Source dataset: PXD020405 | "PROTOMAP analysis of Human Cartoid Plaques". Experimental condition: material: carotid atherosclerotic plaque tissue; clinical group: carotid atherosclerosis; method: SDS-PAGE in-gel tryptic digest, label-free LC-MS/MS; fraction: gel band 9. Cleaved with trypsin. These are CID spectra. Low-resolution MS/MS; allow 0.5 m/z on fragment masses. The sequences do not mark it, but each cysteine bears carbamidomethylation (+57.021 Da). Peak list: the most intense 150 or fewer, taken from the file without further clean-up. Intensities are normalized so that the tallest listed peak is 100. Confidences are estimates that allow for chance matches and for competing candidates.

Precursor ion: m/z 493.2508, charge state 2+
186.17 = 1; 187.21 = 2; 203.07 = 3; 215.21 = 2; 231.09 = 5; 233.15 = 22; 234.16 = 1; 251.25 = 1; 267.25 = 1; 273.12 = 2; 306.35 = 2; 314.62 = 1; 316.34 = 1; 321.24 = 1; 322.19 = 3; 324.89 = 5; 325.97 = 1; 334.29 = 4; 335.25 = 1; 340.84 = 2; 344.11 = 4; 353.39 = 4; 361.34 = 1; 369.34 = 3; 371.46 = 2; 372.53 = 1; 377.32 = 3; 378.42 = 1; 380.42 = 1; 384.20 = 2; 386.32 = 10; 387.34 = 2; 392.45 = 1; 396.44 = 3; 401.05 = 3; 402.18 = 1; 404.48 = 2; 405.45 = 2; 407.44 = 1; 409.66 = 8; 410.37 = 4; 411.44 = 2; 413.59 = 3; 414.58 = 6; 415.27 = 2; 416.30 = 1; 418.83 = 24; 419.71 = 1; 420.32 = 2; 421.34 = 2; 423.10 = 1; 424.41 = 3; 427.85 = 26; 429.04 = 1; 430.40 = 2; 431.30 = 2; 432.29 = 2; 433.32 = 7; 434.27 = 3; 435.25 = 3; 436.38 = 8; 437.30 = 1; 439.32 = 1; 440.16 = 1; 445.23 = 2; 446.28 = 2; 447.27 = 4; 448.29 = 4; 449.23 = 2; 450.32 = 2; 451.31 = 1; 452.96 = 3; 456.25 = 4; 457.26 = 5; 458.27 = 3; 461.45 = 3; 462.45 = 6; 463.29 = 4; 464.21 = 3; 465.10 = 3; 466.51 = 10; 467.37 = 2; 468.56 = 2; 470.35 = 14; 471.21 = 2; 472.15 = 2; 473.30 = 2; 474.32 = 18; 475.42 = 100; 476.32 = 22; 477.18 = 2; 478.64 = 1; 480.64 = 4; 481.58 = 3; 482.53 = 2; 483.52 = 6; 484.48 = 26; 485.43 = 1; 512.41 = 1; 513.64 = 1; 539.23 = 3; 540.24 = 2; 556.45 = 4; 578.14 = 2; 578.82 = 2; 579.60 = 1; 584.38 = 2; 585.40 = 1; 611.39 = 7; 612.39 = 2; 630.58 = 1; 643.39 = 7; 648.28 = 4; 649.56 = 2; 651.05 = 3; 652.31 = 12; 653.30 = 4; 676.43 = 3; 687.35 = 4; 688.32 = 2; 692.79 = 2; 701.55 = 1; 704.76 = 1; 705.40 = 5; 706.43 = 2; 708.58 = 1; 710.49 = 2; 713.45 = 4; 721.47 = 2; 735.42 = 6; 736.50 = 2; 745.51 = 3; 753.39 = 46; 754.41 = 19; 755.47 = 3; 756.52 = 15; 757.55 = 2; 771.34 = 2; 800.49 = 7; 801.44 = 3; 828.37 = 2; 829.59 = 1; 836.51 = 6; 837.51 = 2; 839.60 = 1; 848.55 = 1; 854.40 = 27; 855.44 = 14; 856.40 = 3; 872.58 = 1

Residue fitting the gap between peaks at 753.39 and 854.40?
The gap amounts to 101.01; the matching residue is threonine (T) at residue mass 101.05.

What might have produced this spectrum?
GGASEHITTL, probability 0.99

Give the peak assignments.
- 233.15: y2
- 334.29: y3
- 418.83: b9-H2O++
- 447.27: y4
- 484.48: prec-H2O++
- 539.23: b6
- 584.38: y5
- 652.31: b7
- 653.30: b7 M+1
- 713.45: y6
- 735.42: b8-H2O
- 736.50: b8-H2O M+1
- 753.39: b8
- 754.41: b8 M+1
- 800.49: y7
- 801.44: y7 M+1
- 854.40: b9
- 855.44: b9 M+1

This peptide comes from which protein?
Complement component C8 beta chain (C8B, P07358), residues 429 to 438.

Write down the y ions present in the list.
y2, y3, y4, y5, y6 and y7.

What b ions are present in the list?
b6, b7, b8 and b9.

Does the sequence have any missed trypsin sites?
It has none.